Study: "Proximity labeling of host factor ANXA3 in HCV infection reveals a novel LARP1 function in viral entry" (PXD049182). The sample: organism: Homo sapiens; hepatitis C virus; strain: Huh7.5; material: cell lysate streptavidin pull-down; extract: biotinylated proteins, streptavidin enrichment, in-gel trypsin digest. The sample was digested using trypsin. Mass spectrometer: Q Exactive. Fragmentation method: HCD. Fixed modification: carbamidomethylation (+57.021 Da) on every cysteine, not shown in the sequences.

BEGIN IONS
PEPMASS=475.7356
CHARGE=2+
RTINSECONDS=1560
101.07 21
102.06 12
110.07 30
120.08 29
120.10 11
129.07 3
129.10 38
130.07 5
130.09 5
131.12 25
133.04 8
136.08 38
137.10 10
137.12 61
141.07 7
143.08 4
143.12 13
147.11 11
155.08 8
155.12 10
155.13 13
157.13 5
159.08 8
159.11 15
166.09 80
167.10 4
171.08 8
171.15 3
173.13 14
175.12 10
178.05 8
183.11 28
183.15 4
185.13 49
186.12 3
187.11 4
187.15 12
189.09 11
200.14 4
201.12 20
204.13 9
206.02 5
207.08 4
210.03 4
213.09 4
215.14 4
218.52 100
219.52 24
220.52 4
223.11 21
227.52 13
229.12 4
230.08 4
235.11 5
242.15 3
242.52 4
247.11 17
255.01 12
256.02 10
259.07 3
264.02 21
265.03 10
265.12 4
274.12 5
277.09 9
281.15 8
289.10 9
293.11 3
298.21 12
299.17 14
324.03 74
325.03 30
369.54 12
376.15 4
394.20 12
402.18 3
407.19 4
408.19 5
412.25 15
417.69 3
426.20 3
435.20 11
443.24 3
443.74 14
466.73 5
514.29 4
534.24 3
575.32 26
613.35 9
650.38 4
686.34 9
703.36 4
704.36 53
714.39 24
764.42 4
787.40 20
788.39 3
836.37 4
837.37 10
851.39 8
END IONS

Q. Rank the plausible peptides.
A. VM[+15.9949]EYINR[+10.0083] [confident]

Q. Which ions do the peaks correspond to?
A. 102.06 (Imm-E), 136.08 (Imm-Y), 183.11 (b(2)-CH4SO+), 185.13 (y(1)+), 247.11 (b(2)+), 299.17 (y(2)+), 376.15 (b(3)+), 394.20 (y(6)-CH4SO++), 412.25 (y(3)+), 417.69 (y(6)-NH3++), 426.20 (y(6)++), 443.74 (p-CH4SO++), 466.73 (p-H2O++), 575.32 (y(4)+), 686.34 (y(5)-H2O+), 704.36 (y(5)+), 787.40 (y(6)-CH4SO+), 851.39 (y(6)+)